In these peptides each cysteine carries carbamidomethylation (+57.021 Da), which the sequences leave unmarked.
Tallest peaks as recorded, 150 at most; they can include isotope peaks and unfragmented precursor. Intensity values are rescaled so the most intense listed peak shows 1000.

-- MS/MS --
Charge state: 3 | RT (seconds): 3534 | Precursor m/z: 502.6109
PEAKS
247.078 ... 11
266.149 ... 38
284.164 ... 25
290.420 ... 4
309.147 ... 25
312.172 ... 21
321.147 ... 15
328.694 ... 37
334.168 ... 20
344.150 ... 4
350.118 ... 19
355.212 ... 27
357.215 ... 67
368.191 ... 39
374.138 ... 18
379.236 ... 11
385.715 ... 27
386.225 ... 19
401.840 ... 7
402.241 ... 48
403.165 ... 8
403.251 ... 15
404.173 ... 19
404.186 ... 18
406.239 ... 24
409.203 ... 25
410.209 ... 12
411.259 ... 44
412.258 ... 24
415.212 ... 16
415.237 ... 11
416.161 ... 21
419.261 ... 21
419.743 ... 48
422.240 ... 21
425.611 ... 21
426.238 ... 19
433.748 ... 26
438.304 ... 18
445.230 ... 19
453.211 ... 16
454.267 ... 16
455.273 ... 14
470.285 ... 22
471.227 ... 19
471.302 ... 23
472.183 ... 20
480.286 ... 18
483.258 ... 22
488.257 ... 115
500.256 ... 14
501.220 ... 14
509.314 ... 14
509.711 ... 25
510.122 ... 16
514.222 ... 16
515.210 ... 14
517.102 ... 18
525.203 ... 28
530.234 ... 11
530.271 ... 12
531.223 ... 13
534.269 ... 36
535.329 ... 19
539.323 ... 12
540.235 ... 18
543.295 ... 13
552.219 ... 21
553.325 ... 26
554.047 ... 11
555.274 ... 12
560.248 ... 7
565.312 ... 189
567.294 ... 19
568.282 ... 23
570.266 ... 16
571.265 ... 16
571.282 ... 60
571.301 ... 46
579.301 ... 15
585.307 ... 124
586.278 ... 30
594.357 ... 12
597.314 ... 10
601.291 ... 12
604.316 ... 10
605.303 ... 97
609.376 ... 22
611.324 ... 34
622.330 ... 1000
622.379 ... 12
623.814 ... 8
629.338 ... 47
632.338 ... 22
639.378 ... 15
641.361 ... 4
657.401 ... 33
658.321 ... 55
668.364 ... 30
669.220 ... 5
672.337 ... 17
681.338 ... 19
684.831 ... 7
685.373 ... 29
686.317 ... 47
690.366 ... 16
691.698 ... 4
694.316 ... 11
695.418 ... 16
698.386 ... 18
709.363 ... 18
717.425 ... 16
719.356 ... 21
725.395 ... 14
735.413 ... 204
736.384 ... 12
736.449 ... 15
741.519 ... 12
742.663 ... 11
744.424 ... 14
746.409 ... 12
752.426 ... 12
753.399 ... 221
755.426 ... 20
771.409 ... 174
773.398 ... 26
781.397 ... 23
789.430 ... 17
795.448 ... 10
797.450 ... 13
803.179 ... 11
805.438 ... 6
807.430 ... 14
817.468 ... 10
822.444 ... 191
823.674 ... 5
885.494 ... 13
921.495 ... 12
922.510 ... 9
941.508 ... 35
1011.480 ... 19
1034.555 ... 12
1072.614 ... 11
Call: LKDMPVSIGYLNR
Conf.: 99%
Elemental formula: C67H112N18O19S
Bond coverage: 8 of 12
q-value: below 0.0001
Source protein: Transcription-repair-coupling factor (mfd, A5FKM8)
Protein positions: 634-646
Organism: Flavobacterium johnsoniae
Precursor neutral mass: 1504.811 Da
Order taken from the database: L1-D3, L11-R13
Ions assigned: 402.241: y(3); 565.312: y(4); 622.330: y(5); 735.413: y(6); 822.444: y(7); 357.215: b(3); 488.257: b(4); 585.307: b(5); 771.409: b(7); 941.508: b(9); 605.303: y(5)-NH3; 623.814: y(11)-H2O^2+; 471.227: b(4)-NH3; 567.294: b(5)-H2O; 568.282: b(5)-NH3; 753.399: b(7)-H2O; 433.748: b(8)-H2O^2+; 454.267: internal PVSIG

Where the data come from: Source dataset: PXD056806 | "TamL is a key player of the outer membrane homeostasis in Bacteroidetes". The sample analysed here came from Flavobacterium johnsoniae. Conditions of this sample: medium: CYE medium. Proteins were cut into peptides with trypsin. The mass spectrometer used for acquisition was timsTOF Pro.